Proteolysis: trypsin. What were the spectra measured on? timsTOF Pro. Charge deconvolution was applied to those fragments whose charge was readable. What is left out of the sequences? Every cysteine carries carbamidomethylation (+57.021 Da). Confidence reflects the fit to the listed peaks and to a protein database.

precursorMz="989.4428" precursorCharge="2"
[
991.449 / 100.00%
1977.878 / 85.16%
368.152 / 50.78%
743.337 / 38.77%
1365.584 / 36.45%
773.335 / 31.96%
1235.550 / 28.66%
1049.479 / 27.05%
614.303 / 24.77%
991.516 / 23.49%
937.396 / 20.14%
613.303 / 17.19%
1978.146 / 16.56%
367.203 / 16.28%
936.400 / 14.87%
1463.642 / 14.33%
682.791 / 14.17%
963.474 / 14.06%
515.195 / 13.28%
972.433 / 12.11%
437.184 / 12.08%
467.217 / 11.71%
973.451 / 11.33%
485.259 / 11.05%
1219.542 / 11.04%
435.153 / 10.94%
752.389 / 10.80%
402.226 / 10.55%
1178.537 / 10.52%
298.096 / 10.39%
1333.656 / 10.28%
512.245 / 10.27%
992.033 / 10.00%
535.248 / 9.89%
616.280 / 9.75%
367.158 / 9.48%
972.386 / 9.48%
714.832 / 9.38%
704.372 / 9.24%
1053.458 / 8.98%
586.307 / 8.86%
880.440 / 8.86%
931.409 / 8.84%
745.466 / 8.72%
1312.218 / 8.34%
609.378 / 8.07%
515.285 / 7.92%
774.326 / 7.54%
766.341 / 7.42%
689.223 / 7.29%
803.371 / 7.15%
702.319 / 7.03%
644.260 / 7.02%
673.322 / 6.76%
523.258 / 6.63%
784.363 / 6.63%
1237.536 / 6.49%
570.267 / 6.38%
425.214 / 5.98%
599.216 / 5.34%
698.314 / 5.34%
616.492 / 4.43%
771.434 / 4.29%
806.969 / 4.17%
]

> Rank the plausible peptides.
GYFFVEGELYCETHAR
Probability correct: 0.99

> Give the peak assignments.
613.303 y(5)
773.335 y(6)
936.400 y(7)
1049.479 y(8)
1178.537 y(9)
1235.550 y(10)
682.791 y(11)++
1463.642 y(12)
614.303 b(5)
743.337 b(6)
1365.584 b(11)
1977.878 p
437.184 int. LYC
523.258 int. FFVE

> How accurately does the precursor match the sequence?
Error in ppm: -0.8 (calculated m/z 989.4436).

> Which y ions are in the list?
y5, y6, y7, y8, y9, y10, y11 and y12.

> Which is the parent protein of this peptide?
PDZ and LIM domain protein 3 (Pdlim3, O70209), residues 283 to 298.

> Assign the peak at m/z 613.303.
That's y(5) at m/z 613.303, in other words the last 5 residues (ETHAR), charge 1+.